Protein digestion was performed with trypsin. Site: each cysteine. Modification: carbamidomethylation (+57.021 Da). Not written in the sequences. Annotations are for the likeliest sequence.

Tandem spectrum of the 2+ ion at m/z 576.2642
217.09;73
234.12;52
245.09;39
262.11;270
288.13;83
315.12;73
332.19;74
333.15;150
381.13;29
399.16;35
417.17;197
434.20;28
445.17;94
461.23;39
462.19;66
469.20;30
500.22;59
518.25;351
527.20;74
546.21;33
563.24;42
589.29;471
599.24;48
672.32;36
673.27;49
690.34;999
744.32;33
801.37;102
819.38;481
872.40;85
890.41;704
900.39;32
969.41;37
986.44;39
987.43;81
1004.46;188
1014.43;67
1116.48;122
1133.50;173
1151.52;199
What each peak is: 690.34 y7 | 890.41 y9 | 819.38 y8 | 589.29 y6 | 518.25 y5 | 262.11 b2 | 1151.52 p | 1004.46 y10 | 333.15 b3 | 801.37 y8-H2O | 445.17 b4-NH3 | 872.40 y9-H2O | 987.43 y10-NH3 | 332.19 y3 | 462.19 b4 | 234.12 a2 | 673.27 b7-H2O | 563.24 b5 | 986.44 y10-H2O | 245.09 b2-NH3 | 461.23 y4 | 672.32 y7-H2O | 546.21 b5-NH3 | 434.20 a4
Match: FNAETAGENAK (prob. 99%)
Monoisotopic mass: 1150.5255 Da
Bond coverage: 8 of 10
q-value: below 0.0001
Measured neutral mass: 1150.514 Da
Residues the ladder does not order: N9-K11